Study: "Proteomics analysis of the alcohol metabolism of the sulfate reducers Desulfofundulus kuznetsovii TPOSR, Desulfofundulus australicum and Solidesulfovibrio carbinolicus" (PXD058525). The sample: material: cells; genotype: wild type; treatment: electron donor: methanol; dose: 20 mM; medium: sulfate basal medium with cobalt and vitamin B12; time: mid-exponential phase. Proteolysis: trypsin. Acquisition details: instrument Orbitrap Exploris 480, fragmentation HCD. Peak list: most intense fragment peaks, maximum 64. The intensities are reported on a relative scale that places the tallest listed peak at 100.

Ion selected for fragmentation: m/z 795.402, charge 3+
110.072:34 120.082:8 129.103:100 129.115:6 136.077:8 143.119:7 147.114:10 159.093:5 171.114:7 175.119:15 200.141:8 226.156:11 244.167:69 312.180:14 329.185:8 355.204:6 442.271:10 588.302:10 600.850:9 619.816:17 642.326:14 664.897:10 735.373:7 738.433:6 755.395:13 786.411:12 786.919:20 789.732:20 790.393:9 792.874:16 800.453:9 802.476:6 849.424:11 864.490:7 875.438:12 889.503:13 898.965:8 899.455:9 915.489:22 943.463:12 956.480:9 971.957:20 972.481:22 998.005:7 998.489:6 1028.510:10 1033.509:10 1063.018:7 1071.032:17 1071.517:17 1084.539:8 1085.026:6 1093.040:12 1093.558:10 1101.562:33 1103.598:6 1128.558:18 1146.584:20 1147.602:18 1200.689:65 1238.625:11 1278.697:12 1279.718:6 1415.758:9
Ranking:
- KAELGFNDSALHWDLVNTEPK (99%)
PTMs: none; Calculated monoisotopic mass: 2383.1808 Da; Explained intensity: 63%; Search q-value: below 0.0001; Protein match: Aminopeptidase (C3Y92_09925, A0A4P6HLP9); Residues: 357-377; Stretches of unproven order: F6-D8, S9-A10, N17-E19
Fragment ions: 129.103: y1-H2O, 244.167: y2, 110.072: imm H, 1101.562: y9, 915.489: y8, 1146.584: b11, 789.732: precursor-NH3^3+, 1128.558: y20^2+, 1071.032: b19^2+, 619.816: y10^2+, 792.874: b14^2+, 642.326: b12^2+, 755.395: y13^2+, 1093.040: y19^2+, 875.438: b8, 943.463: y16^2+, 1238.625: y10, 226.156: y2-H2O, 849.424: b15^2+, 588.302: y5, 1028.510: y18^2+, 147.114: y1, 1033.509: b10, 442.271: b4, 800.453: y7, 120.082: imm F, 200.141: b2, 1084.539: y9-NH3, 898.965: b16^2+, 329.185: b3, 171.114: internal LG, 143.119: internal LG-CO, 735.373: b13^2+, 998.005: b18-NH3^2+, 355.204: y3-H2O, 159.093: imm W